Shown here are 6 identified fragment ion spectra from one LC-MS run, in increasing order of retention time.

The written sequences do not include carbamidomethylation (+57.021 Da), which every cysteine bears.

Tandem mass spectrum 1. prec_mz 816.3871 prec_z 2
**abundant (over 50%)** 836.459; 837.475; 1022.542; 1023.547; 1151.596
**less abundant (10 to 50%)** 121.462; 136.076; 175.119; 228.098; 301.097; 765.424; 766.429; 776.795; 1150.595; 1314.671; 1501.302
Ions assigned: [(175.119, "y1"), (765.424, "y7"), (836.459, "y8"), (1022.542, "y9"), (1150.595, "y11"), (301.097, "b3-H2O"), (136.076, "imm(Y)")]
Call: GCTYGAWAGTATFIR, 0.90

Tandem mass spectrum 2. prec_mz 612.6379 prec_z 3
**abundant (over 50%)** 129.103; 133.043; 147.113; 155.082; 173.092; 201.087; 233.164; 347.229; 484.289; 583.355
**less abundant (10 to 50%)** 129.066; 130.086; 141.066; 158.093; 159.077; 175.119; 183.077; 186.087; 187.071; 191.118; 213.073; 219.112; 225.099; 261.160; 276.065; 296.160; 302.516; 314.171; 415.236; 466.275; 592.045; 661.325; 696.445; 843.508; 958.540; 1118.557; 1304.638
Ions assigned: [(147.113, "y1"), (347.229, "y3"), (484.289, "y4"), (583.355, "y5"), (696.445, "y6"), (843.508, "y7"), (958.540, "y8"), (1118.557, "y9"), (1304.638, "y11"), (201.087, "b2"), (314.171, "b3"), (129.103, "y1-H2O"), (130.086, "y1-NH3"), (466.275, "y4-H2O"), (183.077, "b2-H2O"), (296.160, "b3-H2O"), (173.092, "a2"), (129.066, "int(AG)"), (159.077, "int(GE-CO)"), (187.071, "int(GE)"), (191.118, "int(FA-CO)"), (219.112, "int(FA)"), (225.099, "int(HS)"), (233.164, "int(LF-CO)"), (261.160, "int(LF)"), (276.065, "int(CD)"), (133.043, "imm(C(cam))")]
Call: EALFAGECDFLVHSLK, 0.99

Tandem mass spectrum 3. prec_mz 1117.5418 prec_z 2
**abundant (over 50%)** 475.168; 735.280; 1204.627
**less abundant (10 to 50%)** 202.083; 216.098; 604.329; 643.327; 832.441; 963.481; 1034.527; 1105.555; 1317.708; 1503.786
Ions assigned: [(604.329, "y6"), (832.441, "y8"), (963.481, "y9"), (1034.527, "y10"), (1105.555, "y11"), (1204.627, "y12"), (1317.708, "y13"), (1503.786, "y15"), (216.098, "b2"), (202.083, "int(NS)")]
Call: SQNSAENGEIVAAMLDGEATVK, 0.90

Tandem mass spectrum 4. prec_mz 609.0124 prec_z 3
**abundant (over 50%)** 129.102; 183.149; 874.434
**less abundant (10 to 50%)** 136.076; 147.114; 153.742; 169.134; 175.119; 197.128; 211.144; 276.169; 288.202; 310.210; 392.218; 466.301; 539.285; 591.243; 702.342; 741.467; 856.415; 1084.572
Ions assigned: [(147.114, "y1"), (392.218, "y4"), (539.285, "y5"), (702.342, "y6"), (874.434, "y8"), (1084.572, "y10"), (276.169, "b2"), (741.467, "b7"), (129.102, "y1-H2O"), (856.415, "y8-H2O"), (466.301, "int(PVVGL)"), (136.076, "imm(Y)")]
Call: FKPVVGLPLATYFSGTK, 0.90

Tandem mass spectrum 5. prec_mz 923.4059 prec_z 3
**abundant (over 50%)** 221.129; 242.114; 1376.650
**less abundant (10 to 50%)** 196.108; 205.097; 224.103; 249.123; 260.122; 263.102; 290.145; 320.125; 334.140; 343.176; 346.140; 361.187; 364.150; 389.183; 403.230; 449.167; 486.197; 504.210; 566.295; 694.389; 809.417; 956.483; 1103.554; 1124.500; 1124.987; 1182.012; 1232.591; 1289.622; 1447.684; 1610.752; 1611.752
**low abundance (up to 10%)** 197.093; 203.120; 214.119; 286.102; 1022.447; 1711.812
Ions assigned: [(290.145, "y2"), (403.230, "y3"), (566.295, "y4"), (694.389, "y5"), (809.417, "y6"), (956.483, "y7"), (1103.554, "y8"), (1232.591, "y9"), (1289.622, "y10"), (1376.650, "y11"), (1447.684, "y12"), (1610.752, "y13"), (1711.812, "y14"), (260.122, "b3"), (242.114, "b3-H2O"), (389.183, "b4-H2O"), (504.210, "b5-H2O"), (205.097, "int(GF)"), (221.129, "int(TF-CO)"), (249.123, "int(TF)"), (263.102, "int(FD)"), (320.125, "int(FDG)"), (334.140, "int(GFE)"), (346.140, "int(TFD-H2O)"), (364.150, "int(TFD)"), (449.167, "int(DGFE)"), (1611.752, "y13 isotope")]
Call: GTTFDGFEDSTYASGEFFDKYIDR, 0.99

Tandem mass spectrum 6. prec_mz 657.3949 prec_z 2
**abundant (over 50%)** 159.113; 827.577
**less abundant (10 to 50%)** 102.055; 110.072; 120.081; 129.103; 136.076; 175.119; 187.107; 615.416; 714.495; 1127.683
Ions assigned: [(175.119, "y1"), (615.416, "y5"), (714.495, "y6"), (827.577, "y7"), (1127.683, "y10"), (187.107, "b2"), (159.113, "a2")]
Call: SVDNALVLTLLR, 0.90

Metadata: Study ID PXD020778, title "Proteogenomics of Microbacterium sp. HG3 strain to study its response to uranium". The sample was obtained from Microbacterium sp. Proteins were separated by SDS-PAGE, gel bands were excised and digested with trypsin, and peptides were analysed by nanoLC-MS/MS with a 180-min gradient on a Q Exactive HF. The protease used was trypsin. Acquisition instrument: Q Exactive HF.